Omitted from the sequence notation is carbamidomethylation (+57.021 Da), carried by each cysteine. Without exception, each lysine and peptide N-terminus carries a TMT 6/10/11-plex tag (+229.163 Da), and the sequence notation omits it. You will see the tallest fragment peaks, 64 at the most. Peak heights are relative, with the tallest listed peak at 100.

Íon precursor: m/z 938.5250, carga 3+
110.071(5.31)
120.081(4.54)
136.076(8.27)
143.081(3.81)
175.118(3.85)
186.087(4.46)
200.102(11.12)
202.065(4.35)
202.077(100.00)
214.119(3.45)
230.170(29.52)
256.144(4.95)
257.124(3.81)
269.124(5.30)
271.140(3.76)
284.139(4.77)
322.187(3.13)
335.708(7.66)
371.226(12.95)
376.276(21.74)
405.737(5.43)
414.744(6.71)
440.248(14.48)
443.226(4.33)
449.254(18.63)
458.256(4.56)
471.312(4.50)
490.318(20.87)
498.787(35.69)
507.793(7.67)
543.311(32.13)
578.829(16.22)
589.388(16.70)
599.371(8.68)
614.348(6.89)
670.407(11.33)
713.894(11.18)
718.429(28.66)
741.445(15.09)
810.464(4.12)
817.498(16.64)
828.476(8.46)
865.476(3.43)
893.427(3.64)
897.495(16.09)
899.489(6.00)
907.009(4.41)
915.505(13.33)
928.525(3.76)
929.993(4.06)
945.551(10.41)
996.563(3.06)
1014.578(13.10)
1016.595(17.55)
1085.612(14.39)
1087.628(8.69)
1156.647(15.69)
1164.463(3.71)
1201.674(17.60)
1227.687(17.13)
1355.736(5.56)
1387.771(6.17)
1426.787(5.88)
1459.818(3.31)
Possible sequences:
#1 AGIGAAASSVAAAQASVNAAQVEVNK, 99%
Calculated monoisotopic mass: 2812.5449 Da
Mass error: +2.9 ppm
Precursor neutral mass: 2812.553 Da
Order not shown by the fragments: A1-I3, G4-A5, S16-V17
Ions assigned: 143.08 [internal AA], 186.09 [internal NA], 200.10 [internal AQ], 214.12 [internal VN], 230.17 [intact tag], 257.12 [internal NAA], 271.14 [internal AAQ], 376.28 [y1], 471.31 [b3], 490.32 [y2], 589.39 [y3], 599.37 [b5], 670.41 [b6], 718.43 [y4], 741.45 [b7], 810.46 [b8-H2O], 817.50 [y5], 828.48 [b8], 897.50 [b9-H2O], 915.51 [b9], 928.53 [y6-NH3], 945.55 [y6], 996.56 [b10-H2O], 1014.58 [b10], 1016.60 [y7], 1085.61 [b11], 1087.63 [y8], 1156.65 [b12], 1201.67 [y9], 1227.69 [b13], 1355.74 [b14], 1387.77 [y11], 1426.79 [b15]

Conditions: The biological material was derived from Chryseobacterium sp. P567. Sample details: strain: WX1; material: cells; time: 24 h; medium: doxycycline degradation medium. Enzyme: trypsin. For these measurements the instrument was Orbitrap Exploris 480 and fragmentation was done by HCD.